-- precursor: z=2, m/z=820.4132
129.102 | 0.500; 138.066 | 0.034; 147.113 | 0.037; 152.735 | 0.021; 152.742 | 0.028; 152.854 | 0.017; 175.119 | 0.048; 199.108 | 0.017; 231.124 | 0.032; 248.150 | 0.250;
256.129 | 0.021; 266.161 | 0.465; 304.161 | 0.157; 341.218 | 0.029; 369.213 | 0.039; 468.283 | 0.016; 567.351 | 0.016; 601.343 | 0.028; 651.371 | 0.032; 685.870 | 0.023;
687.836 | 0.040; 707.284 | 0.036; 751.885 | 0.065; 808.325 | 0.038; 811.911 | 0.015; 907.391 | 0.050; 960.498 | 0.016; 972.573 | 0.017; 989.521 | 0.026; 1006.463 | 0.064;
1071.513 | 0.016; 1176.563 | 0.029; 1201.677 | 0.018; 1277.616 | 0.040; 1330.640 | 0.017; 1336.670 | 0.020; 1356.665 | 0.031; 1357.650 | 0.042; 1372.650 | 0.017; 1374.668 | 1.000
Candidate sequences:
  HKPTGIVVTC(cam)QDER (99%)
Theoretical neutral mass: 1638.8148 Da
Intensity explained: 73%
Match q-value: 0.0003
Measured neutral mass: 1638.812 Da
Fragment matches:
y1	175.119
internal PT	199.108
b2-H2O	248.150
internal PTG	256.129
b2	266.161
y2	304.161
internal PTGI	369.213
internal PTGIV	468.283
internal PTGIVV	567.351
y12++	687.836
y5	707.284
y13++	751.885
y6	808.325
y7	907.391
y8	1006.463
y10	1176.563
y11	1277.616
b12	1336.670
y12-H2O	1356.665
y12-NH3	1357.650
y12	1374.668

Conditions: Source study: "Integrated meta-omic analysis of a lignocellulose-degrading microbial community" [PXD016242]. Recorded for this sample: organism: SEM1b microbial consortium (Ruminiclostridium thermocellum, Coprothermobacter proteolyticus, Methanothermobacter thermautotrophicus and others); material: cells from culture; medium: spruce cellulose medium; time: 23 h. Protease used: trypsin. Instrument: Q Exactive (fragmentation by HCD).